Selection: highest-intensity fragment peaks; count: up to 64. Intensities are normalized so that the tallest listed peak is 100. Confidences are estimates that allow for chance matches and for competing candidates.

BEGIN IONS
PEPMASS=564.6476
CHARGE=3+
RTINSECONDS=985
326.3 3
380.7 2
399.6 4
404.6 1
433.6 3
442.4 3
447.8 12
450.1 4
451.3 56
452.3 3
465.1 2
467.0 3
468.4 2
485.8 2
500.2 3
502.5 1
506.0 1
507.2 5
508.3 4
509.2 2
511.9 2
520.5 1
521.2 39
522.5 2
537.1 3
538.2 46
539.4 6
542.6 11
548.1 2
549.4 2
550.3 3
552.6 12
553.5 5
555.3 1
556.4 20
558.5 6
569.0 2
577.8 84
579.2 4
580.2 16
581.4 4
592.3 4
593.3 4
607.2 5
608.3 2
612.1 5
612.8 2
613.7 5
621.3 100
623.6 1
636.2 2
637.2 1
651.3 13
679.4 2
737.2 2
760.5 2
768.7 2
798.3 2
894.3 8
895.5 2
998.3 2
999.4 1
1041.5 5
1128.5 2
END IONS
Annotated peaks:
- y1+, 451.3
- y2+, 538.2
- y3+, 651.3
- y3++, 326.3
- y4++, 399.6
- b2+, 550.3
- b5+, 894.3
- b5++, 447.8
- b6+, 1041.5
- b6++, 521.2
- b7++, 577.8
- b8++, 621.3
- y1+ isotope, 452.3
- y2+ isotope, 539.4
First choice: (+304.21)-NMSQEFISK(+304.21) (0.99)
Formula: C60[13C]14H122N18[15N]2O22S
Theoretical neutral mass: 1690.9174 Da
Matched intensity: 68%
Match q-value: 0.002
Species: Saccharomyces cerevisiae
Observed mass: 1690.921 Da
Residues the ladder does not order: N1-M2, S3-E5

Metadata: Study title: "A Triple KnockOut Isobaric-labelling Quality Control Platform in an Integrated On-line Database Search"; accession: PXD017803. The specimen is from Saccharomyces cerevisiae. The digestion used trypsin. Fragmentation: CID. MS2 resolution: low (0.5 m/z tolerance).